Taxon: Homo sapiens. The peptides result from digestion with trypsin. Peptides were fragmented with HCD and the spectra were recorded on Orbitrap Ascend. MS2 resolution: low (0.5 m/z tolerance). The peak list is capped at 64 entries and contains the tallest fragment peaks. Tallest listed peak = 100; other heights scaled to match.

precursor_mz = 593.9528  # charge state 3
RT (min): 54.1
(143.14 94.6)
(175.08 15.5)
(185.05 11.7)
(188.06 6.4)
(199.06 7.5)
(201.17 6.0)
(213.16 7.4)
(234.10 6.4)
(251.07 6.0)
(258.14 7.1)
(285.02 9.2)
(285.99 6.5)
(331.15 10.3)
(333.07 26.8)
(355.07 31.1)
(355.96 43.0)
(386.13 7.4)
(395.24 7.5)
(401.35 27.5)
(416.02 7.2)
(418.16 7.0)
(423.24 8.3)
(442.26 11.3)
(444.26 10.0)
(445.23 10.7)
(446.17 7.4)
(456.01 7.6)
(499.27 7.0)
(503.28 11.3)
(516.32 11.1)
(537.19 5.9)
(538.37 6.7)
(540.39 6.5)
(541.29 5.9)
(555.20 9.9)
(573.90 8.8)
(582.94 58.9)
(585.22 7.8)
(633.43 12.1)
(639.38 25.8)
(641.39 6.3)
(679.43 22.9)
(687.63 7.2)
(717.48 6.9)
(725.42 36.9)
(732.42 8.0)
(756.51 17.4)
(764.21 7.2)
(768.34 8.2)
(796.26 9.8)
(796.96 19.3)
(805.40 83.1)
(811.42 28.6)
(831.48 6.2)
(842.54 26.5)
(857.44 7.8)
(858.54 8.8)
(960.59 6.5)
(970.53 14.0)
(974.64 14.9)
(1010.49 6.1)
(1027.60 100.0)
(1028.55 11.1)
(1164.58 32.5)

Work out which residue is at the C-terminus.
Residue: arginine (R).

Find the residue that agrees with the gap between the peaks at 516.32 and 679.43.
Subtraction gives 163.11, which matches the residue mass of tyrosine (Y) (163.06).

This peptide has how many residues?
14 residues.

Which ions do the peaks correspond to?
a1+ (143.14), y1+ (175.08), y3++ (201.17), b2+ (331.15), y3+ (401.35), y4-NH3+ (499.27), b4+ (503.28), y4+ (516.32), y9-H2O++ (573.90), y9++ (582.94), y10++ (639.38), y5+ (679.43), y12++ (725.42), y13++ (805.40), y6+ (842.54), y7+ (970.53), y8+ (1027.60), y8+ M+1 (1028.55), y9+ (1164.58)

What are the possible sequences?
(cam)-IC(cam)GDIHGQYYDLLR (0.85); else something unlisted (0.15)

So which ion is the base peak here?
That's y8+ at m/z 1027.60, in other words the last 8 residues (GQYYDLLR), charge 1+.

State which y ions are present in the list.
y1, y3, y4, y5, y6, y7, y8, y9, y10, y12 and y13.

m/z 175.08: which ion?
The signal at m/z 175.08 is annotated y1+: the last residue (R), charge 1+.